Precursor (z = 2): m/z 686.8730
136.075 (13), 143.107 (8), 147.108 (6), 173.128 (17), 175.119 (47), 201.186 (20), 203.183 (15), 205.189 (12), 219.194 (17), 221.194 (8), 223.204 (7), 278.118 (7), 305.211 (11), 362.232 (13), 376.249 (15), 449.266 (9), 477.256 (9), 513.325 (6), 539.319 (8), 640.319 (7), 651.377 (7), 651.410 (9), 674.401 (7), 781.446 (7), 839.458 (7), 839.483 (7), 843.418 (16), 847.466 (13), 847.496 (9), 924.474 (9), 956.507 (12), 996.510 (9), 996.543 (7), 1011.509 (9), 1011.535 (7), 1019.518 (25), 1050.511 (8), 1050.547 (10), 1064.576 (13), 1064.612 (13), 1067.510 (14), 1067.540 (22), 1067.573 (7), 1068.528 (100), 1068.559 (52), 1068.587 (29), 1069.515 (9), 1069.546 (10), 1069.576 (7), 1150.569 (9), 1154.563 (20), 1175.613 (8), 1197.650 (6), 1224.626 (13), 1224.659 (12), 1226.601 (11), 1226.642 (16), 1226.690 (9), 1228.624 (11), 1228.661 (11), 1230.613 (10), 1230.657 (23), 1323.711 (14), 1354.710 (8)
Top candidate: [+304.2054]-GSSYSGLLER
How sure: 99%
Chemical formula: C52[13C]7H97N16[15N]O20
Calculated mass: 1371.7301 Da
Mass error: +1.0 ppm
Matched intensity: 16%
Backbone bonds with an ion: 6 of 9
Taxon: Felis catus
Precursor neutral mass: 1371.731 Da
Identified fragments:
- 175.119: y1
- 924.474: y8
- 1011.509: y9
- 362.232: b1
- 449.266: b2
- 843.418: b6
- 956.507: b7
- 1069.576: b8
- 136.075: immonium Y
- 305.211: intact tag

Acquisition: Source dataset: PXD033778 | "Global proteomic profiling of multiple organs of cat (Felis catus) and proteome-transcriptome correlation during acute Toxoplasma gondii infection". The sample was obtained from Felis catus. The digest was prepared with trypsin. Spectra were acquired on TripleTOF 5600.